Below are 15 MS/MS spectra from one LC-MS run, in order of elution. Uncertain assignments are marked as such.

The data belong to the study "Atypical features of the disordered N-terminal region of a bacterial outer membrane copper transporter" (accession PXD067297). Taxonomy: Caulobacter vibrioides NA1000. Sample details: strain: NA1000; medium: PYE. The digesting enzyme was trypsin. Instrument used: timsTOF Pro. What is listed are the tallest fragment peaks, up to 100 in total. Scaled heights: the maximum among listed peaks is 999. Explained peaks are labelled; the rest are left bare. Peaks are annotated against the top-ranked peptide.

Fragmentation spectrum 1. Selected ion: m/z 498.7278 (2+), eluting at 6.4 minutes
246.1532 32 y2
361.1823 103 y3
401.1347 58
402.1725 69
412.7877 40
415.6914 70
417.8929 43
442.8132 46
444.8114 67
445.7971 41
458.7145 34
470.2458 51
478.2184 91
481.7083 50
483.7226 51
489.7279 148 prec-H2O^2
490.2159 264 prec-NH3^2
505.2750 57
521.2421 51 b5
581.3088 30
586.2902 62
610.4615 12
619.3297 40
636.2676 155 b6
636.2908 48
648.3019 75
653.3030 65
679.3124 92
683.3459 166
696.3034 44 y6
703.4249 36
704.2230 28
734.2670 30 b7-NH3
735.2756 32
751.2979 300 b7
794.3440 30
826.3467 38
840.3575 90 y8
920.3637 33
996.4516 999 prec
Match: RSGGYDDAR - high, 98%
Elemental formula: C39H61N15O16 | Taxon: Caulobacter vibrioides | Specificity: one end was not made by the enzyme

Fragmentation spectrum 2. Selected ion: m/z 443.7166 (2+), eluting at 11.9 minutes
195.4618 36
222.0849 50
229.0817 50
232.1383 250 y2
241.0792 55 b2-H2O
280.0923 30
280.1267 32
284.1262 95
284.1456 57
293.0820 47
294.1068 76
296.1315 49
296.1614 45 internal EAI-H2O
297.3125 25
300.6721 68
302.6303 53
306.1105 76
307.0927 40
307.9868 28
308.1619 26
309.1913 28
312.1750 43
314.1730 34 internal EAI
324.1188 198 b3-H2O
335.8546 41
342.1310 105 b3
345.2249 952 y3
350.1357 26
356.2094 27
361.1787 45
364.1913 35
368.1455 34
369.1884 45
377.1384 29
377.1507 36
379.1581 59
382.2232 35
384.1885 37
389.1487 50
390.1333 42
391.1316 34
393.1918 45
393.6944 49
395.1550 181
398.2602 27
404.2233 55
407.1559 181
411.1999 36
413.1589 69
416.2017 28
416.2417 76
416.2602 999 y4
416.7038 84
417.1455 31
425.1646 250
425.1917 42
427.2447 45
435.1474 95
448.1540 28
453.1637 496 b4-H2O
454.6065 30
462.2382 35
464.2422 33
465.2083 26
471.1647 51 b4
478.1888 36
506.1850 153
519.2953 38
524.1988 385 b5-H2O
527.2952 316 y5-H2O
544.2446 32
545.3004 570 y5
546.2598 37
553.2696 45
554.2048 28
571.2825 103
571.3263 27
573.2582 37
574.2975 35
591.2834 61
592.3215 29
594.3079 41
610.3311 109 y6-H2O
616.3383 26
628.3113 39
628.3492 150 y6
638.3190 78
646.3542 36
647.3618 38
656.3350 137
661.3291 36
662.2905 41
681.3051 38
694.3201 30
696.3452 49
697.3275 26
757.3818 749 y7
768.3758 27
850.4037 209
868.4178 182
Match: EET[Dehydrated]EAIGR - fairly high, 85%
Elemental formula: C36H59N11O15 | Taxon: Caulobacter vibrioides

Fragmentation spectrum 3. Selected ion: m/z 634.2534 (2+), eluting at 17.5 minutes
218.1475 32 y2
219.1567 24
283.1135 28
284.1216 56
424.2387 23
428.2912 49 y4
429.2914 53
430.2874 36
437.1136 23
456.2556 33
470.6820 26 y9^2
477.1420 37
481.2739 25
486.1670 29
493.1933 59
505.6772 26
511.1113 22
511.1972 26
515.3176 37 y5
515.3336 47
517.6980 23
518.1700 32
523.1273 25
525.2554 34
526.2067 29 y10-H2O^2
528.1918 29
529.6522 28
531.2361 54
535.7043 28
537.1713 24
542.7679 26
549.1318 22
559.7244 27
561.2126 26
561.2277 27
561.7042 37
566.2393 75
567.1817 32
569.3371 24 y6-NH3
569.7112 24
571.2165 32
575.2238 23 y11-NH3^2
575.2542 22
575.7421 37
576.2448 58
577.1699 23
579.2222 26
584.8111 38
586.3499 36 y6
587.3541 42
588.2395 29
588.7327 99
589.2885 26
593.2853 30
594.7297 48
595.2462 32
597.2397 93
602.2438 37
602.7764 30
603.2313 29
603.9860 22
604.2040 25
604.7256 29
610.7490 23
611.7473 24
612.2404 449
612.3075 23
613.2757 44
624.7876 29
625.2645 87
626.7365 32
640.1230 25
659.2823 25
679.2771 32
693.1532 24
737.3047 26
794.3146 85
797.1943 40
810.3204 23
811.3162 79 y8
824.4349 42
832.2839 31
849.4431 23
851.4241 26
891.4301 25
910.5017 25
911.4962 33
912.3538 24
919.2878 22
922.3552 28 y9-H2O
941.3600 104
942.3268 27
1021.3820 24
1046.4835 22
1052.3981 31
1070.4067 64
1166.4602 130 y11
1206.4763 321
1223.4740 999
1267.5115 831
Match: TPEEGDASPLAK, carrying an iron(III) ion in place of three protons (+52.911 Da) at an undetermined site - low, 40%

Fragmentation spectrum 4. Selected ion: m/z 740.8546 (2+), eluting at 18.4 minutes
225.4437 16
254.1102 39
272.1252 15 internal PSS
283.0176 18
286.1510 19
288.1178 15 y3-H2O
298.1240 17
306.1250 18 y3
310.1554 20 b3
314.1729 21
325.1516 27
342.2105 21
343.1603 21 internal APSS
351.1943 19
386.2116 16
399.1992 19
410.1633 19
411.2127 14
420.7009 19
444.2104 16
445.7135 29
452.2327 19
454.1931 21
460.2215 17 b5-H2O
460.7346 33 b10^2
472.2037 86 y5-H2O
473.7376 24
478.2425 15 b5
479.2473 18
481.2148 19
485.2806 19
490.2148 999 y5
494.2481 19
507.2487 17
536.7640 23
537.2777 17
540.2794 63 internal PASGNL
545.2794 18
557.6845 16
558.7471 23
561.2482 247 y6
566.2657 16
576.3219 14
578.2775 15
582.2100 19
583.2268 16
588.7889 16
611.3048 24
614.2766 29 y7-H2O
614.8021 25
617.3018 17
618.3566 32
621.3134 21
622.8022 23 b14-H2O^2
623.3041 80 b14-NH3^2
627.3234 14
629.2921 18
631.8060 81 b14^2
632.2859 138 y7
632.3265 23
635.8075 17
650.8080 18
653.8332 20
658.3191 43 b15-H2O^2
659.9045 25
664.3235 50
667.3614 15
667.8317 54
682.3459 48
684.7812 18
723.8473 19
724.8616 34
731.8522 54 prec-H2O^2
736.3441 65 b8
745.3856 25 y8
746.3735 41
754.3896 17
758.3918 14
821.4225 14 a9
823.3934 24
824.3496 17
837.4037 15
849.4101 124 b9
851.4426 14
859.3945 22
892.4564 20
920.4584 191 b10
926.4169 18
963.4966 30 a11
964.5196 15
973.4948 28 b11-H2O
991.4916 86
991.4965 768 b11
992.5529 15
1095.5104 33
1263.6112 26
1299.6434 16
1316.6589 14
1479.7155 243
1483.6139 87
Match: THAPASGNLAAPSSAE - high, 99%
Elemental formula: C61H97N19O24 | Taxon: Caulobacter vibrioides | Specificity: one end was not made by the enzyme

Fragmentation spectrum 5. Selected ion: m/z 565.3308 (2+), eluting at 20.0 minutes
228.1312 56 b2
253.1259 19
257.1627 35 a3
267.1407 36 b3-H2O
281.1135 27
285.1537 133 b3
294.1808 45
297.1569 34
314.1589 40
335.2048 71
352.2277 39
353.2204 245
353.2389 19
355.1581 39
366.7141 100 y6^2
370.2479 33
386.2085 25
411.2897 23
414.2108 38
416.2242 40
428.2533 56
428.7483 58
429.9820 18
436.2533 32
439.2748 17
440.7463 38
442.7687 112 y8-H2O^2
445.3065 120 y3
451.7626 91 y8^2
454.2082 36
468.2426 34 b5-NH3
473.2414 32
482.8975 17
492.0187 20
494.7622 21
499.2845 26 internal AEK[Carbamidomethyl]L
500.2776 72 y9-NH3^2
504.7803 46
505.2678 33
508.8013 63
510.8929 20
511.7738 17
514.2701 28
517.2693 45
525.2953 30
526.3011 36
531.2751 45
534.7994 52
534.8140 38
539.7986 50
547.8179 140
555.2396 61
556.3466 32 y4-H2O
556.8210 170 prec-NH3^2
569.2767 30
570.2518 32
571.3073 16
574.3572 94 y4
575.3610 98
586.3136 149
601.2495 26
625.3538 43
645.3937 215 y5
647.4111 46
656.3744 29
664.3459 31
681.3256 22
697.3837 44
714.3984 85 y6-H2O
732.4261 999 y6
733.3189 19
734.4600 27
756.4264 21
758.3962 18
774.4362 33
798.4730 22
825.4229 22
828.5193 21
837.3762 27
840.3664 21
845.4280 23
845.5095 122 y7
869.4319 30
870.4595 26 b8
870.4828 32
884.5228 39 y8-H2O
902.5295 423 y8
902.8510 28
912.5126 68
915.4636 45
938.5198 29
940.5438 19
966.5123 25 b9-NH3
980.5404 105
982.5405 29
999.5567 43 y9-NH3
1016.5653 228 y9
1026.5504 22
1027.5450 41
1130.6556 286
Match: LNGLSAEK[Carbamidomethyl]LK - medium, 75%

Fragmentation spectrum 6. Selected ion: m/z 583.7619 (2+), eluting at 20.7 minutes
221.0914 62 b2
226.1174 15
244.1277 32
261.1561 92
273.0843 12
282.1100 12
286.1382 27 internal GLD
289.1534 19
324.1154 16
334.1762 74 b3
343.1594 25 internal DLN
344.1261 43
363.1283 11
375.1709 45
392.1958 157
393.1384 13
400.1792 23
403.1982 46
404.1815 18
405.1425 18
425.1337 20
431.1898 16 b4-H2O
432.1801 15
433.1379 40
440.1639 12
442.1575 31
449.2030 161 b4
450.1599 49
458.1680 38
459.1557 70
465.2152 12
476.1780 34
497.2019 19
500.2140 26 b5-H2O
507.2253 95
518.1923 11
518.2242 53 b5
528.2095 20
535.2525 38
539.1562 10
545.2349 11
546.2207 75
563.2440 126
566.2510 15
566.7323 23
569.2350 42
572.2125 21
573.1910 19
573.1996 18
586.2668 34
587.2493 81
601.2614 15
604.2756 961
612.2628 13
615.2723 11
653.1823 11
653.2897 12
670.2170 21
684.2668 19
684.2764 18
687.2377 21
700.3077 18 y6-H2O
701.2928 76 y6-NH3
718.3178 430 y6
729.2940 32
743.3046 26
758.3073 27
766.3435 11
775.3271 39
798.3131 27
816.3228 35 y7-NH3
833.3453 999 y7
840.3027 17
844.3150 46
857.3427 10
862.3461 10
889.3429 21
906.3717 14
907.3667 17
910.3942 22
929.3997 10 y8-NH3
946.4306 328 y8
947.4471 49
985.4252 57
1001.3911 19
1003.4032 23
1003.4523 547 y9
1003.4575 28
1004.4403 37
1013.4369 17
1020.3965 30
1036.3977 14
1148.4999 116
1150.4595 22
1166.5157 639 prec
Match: YGLDS[Dehydrated]DLNC[Carbamidomethyl]K - medium, 70%; alternatively YGLDSD[Dehydrated]LNC[Carbamidomethyl]K - very low, 10%
Taxon: Bos taurus

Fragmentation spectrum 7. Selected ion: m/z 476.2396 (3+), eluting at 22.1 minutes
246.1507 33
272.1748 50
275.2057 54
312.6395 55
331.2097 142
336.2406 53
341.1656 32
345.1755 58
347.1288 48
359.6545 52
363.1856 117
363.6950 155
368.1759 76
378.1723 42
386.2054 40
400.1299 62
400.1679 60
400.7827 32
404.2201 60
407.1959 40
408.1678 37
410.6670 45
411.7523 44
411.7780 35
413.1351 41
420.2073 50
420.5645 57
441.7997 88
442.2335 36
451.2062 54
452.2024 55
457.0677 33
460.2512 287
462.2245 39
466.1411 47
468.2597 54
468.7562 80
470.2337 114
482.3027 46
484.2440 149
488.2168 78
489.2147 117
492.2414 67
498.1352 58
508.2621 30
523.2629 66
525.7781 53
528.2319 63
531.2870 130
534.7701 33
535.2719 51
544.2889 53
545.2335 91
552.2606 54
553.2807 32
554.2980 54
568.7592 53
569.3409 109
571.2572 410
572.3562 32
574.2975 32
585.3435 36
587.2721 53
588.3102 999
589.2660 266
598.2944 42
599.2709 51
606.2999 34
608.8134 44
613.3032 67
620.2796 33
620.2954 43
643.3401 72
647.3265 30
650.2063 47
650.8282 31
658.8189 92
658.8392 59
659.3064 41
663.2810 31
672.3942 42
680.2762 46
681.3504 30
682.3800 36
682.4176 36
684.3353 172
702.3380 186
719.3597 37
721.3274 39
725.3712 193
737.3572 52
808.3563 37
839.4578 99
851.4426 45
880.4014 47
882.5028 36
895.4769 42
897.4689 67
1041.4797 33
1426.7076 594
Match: no confident match

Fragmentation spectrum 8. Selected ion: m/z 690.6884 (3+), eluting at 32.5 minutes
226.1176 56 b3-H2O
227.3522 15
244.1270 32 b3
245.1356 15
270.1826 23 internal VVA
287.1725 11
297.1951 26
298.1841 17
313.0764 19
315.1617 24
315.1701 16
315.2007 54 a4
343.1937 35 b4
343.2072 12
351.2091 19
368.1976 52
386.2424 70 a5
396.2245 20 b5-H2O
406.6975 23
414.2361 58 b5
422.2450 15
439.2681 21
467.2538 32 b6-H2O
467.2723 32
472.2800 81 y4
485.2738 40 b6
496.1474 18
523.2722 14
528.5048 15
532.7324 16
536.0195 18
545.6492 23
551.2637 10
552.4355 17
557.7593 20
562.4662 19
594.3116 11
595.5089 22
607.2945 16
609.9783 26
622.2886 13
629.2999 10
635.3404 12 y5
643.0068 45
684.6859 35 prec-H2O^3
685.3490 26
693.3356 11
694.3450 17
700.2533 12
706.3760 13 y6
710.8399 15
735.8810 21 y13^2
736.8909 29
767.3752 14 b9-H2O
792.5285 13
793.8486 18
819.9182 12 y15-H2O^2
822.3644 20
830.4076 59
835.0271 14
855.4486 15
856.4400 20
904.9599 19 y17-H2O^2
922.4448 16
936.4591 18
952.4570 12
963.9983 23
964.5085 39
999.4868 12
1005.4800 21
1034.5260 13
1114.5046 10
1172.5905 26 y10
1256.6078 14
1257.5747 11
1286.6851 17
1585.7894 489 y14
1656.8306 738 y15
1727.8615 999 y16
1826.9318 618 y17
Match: GSVVAAN[Deamidated]GQLHEISAYPVEK - fairly high, 90%
Elemental formula: C91H144N24O31 | Taxon: Caulobacter vibrioides

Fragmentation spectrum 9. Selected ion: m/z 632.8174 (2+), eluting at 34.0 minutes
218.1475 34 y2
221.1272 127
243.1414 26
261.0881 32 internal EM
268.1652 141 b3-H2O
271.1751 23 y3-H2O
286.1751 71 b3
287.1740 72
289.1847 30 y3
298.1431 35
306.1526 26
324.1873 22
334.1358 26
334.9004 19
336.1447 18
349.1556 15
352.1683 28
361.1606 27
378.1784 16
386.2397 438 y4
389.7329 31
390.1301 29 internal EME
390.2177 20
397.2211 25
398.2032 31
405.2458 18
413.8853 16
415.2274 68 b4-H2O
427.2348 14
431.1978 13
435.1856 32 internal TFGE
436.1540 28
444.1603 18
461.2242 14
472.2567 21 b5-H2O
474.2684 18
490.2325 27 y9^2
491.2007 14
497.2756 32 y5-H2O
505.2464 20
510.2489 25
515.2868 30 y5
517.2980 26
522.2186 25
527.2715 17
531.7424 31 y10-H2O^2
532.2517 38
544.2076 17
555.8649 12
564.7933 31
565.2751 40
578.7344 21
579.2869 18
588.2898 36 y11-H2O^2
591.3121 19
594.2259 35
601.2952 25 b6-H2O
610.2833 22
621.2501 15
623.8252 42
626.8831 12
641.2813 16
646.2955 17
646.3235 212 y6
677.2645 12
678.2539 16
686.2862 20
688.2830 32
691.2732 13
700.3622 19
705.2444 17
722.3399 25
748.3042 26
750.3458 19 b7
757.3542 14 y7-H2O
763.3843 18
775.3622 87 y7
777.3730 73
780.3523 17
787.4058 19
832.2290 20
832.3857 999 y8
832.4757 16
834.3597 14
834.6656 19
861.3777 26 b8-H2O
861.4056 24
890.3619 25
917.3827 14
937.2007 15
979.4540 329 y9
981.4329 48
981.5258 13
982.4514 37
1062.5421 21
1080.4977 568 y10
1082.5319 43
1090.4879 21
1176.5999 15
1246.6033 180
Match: ALTFGEMEPAAK - high, 99%
Elemental formula: C56H89N13O18S | Taxon: Caulobacter vibrioides | Specificity: one end was not made by the enzyme

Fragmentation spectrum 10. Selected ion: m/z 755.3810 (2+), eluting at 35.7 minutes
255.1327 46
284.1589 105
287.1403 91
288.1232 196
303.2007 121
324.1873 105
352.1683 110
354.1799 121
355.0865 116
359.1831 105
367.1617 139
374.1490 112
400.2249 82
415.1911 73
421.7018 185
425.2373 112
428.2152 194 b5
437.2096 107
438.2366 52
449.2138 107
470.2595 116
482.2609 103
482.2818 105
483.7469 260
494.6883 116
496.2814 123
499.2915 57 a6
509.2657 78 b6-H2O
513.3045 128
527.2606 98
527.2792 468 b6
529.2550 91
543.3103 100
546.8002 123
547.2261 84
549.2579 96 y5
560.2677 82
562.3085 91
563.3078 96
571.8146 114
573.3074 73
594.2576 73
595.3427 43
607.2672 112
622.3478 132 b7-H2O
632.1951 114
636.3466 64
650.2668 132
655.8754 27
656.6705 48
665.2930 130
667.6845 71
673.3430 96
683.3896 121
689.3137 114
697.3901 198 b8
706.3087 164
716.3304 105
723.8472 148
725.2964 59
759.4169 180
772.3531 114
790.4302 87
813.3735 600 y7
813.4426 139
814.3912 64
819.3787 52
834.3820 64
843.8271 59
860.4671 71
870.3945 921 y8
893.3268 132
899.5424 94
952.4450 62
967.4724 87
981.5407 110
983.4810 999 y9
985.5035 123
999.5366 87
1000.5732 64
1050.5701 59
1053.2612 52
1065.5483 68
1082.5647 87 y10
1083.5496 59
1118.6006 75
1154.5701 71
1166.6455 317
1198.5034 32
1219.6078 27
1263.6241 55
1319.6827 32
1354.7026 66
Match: GLDAAVIGYTTDTGR - fairly high, 90%
Elemental formula: C64H104N18O24 | Taxon: Caulobacter vibrioides | Specificity: one end was not made by the enzyme

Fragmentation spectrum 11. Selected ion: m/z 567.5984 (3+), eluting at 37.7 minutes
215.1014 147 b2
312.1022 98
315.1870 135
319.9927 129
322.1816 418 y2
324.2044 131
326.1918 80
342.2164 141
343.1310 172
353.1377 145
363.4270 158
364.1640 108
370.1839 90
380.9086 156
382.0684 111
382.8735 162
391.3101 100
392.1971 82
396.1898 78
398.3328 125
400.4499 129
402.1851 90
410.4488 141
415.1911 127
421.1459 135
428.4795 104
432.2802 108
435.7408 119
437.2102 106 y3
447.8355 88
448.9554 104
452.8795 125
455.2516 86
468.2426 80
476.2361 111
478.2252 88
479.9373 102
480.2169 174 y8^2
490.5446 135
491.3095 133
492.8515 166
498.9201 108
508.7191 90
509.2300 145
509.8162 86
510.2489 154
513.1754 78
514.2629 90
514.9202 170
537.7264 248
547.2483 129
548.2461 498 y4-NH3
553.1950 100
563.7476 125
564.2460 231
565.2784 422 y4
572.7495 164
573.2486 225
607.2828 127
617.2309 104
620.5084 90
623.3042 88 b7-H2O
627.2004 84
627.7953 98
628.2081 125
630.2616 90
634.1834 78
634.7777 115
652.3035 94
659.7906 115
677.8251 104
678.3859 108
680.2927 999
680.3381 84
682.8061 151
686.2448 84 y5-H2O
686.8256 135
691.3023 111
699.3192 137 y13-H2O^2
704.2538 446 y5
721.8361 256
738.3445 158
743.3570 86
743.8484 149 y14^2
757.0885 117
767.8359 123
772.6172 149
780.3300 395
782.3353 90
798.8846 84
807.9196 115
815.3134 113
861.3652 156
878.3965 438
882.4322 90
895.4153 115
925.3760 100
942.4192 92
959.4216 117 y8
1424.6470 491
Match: DVANIAGTGVVDQDFR plus an aluminium ion in place of three protons (+23.958 Da), site not determined - low, 40%

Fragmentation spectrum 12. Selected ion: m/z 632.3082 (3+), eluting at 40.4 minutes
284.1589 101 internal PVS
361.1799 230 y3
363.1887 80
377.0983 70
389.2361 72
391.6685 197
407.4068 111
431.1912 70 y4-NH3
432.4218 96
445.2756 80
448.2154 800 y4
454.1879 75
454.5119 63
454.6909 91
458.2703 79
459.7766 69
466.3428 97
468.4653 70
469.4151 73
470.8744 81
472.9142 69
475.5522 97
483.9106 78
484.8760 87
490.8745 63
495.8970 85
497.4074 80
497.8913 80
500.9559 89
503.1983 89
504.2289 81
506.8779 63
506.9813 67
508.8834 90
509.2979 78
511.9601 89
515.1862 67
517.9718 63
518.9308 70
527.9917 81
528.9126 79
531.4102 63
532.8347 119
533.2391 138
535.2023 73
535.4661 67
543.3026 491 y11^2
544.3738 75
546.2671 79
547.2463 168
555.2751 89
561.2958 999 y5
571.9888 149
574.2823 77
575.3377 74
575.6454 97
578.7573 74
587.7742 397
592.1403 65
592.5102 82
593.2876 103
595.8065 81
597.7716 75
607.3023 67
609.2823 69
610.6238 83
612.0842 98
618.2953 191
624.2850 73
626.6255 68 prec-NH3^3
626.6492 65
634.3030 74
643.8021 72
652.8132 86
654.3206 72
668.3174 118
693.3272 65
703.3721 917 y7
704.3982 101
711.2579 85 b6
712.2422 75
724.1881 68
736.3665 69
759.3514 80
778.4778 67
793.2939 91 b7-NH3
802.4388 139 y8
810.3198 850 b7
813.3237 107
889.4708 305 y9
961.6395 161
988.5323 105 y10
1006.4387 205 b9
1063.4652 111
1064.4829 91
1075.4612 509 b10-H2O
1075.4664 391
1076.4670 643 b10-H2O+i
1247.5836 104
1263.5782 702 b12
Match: SENLQDVPVSVAAISGER plus an aluminium ion in place of three protons (+23.958 Da), site not determined - fairly high, 90%
Taxon: Caulobacter vibrioides

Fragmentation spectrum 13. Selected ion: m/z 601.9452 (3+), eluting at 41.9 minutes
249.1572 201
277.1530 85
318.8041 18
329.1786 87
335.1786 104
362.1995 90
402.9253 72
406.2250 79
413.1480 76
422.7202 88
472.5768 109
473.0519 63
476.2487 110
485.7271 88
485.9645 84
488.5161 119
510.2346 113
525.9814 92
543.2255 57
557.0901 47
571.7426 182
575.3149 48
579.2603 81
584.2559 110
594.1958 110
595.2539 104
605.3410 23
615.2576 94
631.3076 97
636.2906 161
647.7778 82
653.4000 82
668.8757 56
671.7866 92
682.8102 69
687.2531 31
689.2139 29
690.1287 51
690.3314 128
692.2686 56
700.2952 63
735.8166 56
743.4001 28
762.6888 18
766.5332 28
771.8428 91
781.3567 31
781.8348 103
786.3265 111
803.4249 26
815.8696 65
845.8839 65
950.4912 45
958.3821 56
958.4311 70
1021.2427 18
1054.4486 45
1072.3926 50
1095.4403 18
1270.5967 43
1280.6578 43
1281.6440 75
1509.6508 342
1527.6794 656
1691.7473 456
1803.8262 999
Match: unidentified

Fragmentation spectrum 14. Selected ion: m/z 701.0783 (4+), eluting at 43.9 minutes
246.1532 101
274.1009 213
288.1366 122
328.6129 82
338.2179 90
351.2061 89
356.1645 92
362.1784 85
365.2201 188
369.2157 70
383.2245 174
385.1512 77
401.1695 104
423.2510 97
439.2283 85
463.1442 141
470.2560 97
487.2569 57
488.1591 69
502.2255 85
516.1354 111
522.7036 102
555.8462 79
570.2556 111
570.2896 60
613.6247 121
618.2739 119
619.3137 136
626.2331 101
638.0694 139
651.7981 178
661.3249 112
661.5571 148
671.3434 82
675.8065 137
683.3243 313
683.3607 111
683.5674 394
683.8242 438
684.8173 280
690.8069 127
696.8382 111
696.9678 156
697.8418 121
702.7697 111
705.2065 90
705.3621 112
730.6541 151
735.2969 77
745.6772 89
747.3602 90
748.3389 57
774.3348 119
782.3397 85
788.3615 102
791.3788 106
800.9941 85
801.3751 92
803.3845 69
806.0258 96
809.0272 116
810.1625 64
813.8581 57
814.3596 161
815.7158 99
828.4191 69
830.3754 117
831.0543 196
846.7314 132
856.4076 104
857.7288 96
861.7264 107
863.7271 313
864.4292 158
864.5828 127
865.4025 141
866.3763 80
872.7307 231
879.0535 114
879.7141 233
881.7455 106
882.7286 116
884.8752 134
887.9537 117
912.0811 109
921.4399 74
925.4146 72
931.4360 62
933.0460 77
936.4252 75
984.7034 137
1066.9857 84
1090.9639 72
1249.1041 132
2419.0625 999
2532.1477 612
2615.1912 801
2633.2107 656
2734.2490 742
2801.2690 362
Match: unknown

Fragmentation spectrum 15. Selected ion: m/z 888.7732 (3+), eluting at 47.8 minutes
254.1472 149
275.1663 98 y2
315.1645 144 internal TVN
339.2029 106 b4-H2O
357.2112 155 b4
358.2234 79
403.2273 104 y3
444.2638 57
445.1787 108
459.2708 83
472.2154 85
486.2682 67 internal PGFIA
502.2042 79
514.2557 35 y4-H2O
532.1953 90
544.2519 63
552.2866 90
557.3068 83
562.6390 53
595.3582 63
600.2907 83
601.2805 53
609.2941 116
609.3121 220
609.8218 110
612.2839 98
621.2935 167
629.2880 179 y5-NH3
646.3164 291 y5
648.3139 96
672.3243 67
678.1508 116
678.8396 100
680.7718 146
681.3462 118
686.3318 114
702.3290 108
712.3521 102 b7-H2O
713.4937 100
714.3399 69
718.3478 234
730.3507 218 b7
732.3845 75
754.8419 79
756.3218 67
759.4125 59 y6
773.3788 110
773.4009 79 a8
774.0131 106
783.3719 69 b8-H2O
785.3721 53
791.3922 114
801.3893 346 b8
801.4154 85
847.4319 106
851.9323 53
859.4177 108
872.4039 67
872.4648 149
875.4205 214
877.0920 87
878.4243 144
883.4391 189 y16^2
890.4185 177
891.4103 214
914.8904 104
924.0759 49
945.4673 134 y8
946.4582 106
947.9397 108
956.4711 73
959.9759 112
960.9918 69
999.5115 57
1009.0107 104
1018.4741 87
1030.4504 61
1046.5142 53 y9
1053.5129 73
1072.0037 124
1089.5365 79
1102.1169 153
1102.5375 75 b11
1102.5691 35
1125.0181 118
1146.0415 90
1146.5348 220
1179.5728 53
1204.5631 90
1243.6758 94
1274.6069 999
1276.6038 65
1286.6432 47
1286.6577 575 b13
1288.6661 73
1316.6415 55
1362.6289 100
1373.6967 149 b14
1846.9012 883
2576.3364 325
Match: GVTVNC[Carbamidomethyl]VAPGFIASPM[Oxidation]TDALNEQQK at M+1 - fairly high, 85%; alternatively GVTVNC[Carbamidomethyl]VAP[Oxidation]GFIASPMTDALNEQQK at M+1 - very low, 5%
Elemental formula: C113H183N31O39S2 | Taxon: Caulobacter vibrioides